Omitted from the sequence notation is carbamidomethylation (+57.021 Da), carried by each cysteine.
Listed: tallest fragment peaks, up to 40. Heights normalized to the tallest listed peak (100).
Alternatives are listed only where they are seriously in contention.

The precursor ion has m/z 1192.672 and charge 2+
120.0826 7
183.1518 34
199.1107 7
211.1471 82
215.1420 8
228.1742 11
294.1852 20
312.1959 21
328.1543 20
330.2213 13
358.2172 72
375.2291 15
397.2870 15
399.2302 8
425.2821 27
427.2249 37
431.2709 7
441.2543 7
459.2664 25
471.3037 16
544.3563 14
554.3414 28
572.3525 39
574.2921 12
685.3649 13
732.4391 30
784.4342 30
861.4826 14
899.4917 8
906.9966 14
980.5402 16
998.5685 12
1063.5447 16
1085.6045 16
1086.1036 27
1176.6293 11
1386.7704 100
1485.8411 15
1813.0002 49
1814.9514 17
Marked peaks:
- 375.2291: y3+
- 732.4391: y6+
- 861.4826: y7+
- 1063.5447: y9+
- 1176.6293: y10+
- 1386.7704: y12+
- 1485.8411: y13+
- 1813.0002: y16+
- 906.9966: y16++
- 980.5402: y17++
- 1085.6045: y19++
- 215.1420: b2+
- 312.1959: b3+
- 425.2821: b4+
- 572.3525: b5+
- 899.4917: b8+
- 998.5685: b9+
- 294.1852: b3-H2O+
- 554.3414: b5-H2O+
- 397.2870: a4+
- 544.3563: a5+
- 183.1518: PL-CO internal
- 199.1107: TP internal
- 211.1471: PL internal
- 328.1543: PTE internal
- 358.2172: PLF internal
- 427.2249: PTEV internal
- 459.2664: TPLF internal
- 471.3037: PFIL internal
- 685.3649: PLFPTE internal
- 120.0826: Imm-F
- 1086.1036: y19++ isotope
Candidate sequences:
  ITPLFPTEVPILSDEPFILDK, very strong, 99%
PTMs: none
Molecular formula: C114H178N22O33
Monoisotopic mass: 2383.2927 Da
Bonds covered: 11 of 20
Order not fixed by the main ion series: I1-T2, P6-E8, P10-I11, S13-D14, P16-I18, L19-K21

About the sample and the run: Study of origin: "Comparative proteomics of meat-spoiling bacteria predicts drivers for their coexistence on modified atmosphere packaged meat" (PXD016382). Experimental condition: material: bacterial cells; medium: meat simulation medium; time: exponential growth phase. Protease for the digest: trypsin. These are HCD spectra acquired on Q Exactive HF-X.